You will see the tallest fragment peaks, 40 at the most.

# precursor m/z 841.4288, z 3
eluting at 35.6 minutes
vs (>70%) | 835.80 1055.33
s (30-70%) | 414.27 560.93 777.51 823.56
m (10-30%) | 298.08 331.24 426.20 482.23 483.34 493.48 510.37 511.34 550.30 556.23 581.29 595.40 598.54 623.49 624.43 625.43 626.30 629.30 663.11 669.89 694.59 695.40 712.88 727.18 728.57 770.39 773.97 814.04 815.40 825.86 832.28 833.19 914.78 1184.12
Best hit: RQEPPSPPPASEEPSLPNRPSPR
Confidence in the match: fairly high
Modified residues: none
Calculated monoisotopic mass: 2521.2673 Da
Intensity explained: 45%
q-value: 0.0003
Measured neutral mass: 2521.265 Da
Fragment assignments:
823.56,y7
560.93,y10^2+
625.43,y11^2+
914.78,y17^2+
1055.33,y20^2+
414.27,b3
695.40,b6
595.40,y5-NH3
835.80,precursor-H2O^3+

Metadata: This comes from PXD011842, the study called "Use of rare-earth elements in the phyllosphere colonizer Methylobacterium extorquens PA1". The sample comes from Methylorubrum extorquens PA1. Enzyme used for proteolysis: trypsin. Spectra were acquired by HCD fragmentation; the instrument was Orbitrap Fusion. Fragment tolerance: 0.5 m/z.